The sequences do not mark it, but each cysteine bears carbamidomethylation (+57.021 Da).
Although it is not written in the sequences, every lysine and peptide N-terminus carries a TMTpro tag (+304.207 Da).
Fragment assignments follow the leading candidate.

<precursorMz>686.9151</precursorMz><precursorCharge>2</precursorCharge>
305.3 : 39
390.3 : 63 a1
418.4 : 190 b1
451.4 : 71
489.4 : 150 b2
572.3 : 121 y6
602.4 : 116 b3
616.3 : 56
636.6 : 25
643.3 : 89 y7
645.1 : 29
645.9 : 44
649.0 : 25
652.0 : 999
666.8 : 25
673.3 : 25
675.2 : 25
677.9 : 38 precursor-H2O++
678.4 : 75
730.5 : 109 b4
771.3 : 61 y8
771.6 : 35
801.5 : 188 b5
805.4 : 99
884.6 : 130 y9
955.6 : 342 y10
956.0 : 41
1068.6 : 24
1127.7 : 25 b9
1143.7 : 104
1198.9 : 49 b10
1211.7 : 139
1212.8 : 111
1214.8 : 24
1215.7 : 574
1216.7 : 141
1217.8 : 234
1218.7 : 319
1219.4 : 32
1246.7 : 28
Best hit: LALQAPTGAAR [99%]
Calculated monoisotopic mass: 1371.8159 Da; Precursor error: -0.2 ppm; Cleavages seen: 7 of 10; Protein match: TraB protein (KY5_2571, A0A291Q7A6); Protein's organism: Streptomyces formicae; Precursor neutral mass: 1371.816 Da; Order not fixed by the main ion series: P6-A9

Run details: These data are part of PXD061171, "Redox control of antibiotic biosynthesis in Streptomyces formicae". The sample originates from Streptomyces formicae. Sample conditions: material: whole-cell biomass; medium: SFM agar; time: 5 days growth. Enzyme: trypsin. Note that the data were acquired on Orbitrap Eclipse with CID fragmentation. Fragment m/z values are accurate only to about 0.5.